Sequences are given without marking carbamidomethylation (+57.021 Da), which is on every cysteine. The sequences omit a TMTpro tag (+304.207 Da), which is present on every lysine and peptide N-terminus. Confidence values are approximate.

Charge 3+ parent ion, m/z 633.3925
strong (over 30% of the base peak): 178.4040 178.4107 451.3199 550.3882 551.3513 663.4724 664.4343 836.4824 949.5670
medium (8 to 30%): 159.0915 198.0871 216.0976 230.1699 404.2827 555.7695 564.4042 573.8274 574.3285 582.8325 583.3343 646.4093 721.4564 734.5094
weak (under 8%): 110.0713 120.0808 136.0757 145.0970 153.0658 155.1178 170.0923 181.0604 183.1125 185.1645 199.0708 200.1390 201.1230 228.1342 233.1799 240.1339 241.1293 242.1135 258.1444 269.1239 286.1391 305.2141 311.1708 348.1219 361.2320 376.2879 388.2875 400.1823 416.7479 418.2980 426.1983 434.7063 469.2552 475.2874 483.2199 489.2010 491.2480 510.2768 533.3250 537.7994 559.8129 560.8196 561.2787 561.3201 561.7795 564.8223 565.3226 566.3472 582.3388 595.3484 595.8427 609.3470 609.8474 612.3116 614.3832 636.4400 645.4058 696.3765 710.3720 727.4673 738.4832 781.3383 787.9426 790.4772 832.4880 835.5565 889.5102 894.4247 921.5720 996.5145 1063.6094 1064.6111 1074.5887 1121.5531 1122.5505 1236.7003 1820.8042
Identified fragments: Imm-F (120.0808) | internal NT-H2O (198.0871) | internal LN-CO (200.1390) | internal NT (216.0976) | internal LN (228.1342) | internal IGN(deam) (286.1391) | tag ion (305.2141) | a1 (376.2879) | internal GN(deam)LN (400.1823) | b1 (404.2827) | y1 (451.3199) | y2 (550.3882) | b2 (551.3513) | a3 (636.4400) | y3 (663.4724) | b3 (664.4343) | b4 (721.4564) | y4 (734.5094) | y5 (835.5565) | b5 (836.4824) | a6 (921.5720) | b6 (949.5670) | b7 (1063.6094) | b7 13C (1064.6111)
Top hit: VFIGN(deam)LNTALVK [95%]
Modifications: deamidation on N5
Calculated mass: 1897.1534 Da
Bonds covered: 11 of 11

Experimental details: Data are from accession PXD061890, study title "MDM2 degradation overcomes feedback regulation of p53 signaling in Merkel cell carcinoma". This one is from Homo sapiens. The protease here was trypsin. MS instrument: Orbitrap Fusion Lumos | fragmentation: HCD.